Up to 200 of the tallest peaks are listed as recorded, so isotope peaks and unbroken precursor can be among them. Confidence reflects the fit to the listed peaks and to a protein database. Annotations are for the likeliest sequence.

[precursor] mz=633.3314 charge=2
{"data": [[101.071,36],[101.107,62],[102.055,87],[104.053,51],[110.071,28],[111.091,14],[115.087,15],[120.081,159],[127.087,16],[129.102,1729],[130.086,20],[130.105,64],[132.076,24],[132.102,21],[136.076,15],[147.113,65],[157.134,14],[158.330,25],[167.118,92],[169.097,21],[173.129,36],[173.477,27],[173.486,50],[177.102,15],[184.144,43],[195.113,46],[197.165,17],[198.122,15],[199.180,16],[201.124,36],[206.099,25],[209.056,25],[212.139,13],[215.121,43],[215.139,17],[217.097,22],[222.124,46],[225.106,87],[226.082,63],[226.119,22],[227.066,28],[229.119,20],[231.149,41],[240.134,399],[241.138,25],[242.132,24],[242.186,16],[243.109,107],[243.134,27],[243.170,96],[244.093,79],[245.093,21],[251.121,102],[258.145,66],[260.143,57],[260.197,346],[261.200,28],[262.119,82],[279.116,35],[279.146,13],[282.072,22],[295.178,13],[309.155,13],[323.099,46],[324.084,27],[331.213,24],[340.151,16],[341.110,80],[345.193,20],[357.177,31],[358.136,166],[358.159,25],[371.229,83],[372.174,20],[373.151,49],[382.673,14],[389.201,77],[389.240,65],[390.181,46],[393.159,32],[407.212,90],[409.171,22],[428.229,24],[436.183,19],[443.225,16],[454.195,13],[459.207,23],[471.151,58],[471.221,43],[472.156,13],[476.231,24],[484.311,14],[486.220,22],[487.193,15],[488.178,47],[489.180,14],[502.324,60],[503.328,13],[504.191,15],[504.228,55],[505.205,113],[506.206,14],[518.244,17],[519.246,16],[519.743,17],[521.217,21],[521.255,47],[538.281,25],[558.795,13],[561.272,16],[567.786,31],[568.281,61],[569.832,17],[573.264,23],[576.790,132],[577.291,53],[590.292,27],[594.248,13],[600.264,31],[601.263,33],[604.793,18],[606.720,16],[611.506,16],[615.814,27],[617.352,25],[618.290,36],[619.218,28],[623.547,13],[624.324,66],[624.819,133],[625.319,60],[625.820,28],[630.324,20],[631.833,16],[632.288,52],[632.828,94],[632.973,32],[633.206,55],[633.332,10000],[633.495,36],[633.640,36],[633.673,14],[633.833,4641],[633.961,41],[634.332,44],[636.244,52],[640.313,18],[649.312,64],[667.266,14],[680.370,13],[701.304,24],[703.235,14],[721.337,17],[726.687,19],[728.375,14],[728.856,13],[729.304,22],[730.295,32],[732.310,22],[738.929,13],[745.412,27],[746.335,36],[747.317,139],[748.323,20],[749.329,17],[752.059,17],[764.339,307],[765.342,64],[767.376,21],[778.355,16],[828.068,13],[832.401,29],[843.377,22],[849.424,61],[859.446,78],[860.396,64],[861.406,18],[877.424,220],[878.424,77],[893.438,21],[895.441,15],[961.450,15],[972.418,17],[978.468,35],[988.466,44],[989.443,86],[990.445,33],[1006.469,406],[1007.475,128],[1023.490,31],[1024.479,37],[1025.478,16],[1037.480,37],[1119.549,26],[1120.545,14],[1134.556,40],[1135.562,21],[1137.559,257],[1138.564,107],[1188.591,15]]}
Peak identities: 132.102 -> y_1+ | 260.197 -> y_2+ | 389.240 -> y_3+ | 502.324 -> y_4+ | 617.352 -> y_5+ | 745.412 -> y_6+ | 859.446 -> y_7+ | 1137.559 -> y_9+ | 260.143 -> b_2+ | 407.212 -> b_3+ | 521.255 -> b_4+ | 649.312 -> b_5+ | 764.339 -> b_6+ | 382.673 -> b_6++ | 877.424 -> b_7+ | 1006.469 -> b_8+ | 1134.556 -> b_9+ | 567.786 -> b_9++ | 242.186 -> y_2-H2O+ | 243.170 -> y_2-NH3+ | 371.229 -> y_3-H2O+ | 484.311 -> y_4-H2O+ | 1119.549 -> y_9-H2O+ | 242.132 -> b_2-H2O+ | 389.201 -> b_3-H2O+ | 390.181 -> b_3-NH3+ | 504.228 -> b_4-NH3+ | 746.335 -> b_6-H2O+ | 747.317 -> b_6-NH3+ | 860.396 -> b_7-NH3+ | 988.466 -> b_8-H2O+ | 989.443 -> b_8-NH3+ | 101.107 -> a_1+ | 849.424 -> a_7+ | 978.468 -> a_8+ | 624.324 -> parent-H2O++ | 624.819 -> parent-NH3++ | 633.332 -> parent++ | 340.151 -> internal DIE-H2O | 357.177 -> internal QDI | 358.136 -> internal NQD | 358.159 -> internal DIE | 393.159 -> internal MFN | 471.221 -> internal NQDI | 486.220 -> internal QDIE | 505.205 -> internal FNQD | 521.217 -> internal MFNQ | 101.071 -> Q immonium | 102.055 -> E immonium | 104.053 -> M immonium | 120.081 -> F immonium | 261.200 -> y_2+ M+1 | 503.328 -> y_4+ M+1 | 506.206 -> internal FNQD M+1 | 625.319 -> parent-NH3++ M+1 | 625.820 -> parent-NH3++ M+2 | 748.323 -> b_6-NH3+ M+1 | 749.329 -> b_6-NH3+ M+2 | 765.342 -> b_6+ M+1 | 861.406 -> b_7-NH3+ M+1 | 878.424 -> b_7+ M+1 | 990.445 -> b_8-NH3+ M+1 | 1007.475 -> b_8+ M+1 | 1120.545 -> y_9-H2O+ M+1 | 1135.562 -> b_9+ M+1 | 1138.564 -> y_9+ M+1
ID: KMFNQDIEKL
Match probability: 99%
Theoretical neutral mass: 1264.6486 Da
Mass error: -0.2 ppm
Intensity explained: 58%
Bonds covered: 9 of 9
Taxon: Homo sapiens
Measured neutral mass: 1264.648 Da
Residues whose order the peaks leave open: none

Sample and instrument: Sample organism: Homo sapiens. Recorded for this sample: run type: fraction series; strain: SK-N-MC expressing HLA-A*02:01; material: cells; health: Ewing sarcoma; treatment: interferon gamma; dose: 100 IU/mL; time: 24 h; extract: HLA class I peptides (bb7.2 immunoprecipitation); fraction: 10. Enzyme: none (no digestion step). The peptide ions were fragmented by HCD; the mass spectrometer was Orbitrap Fusion.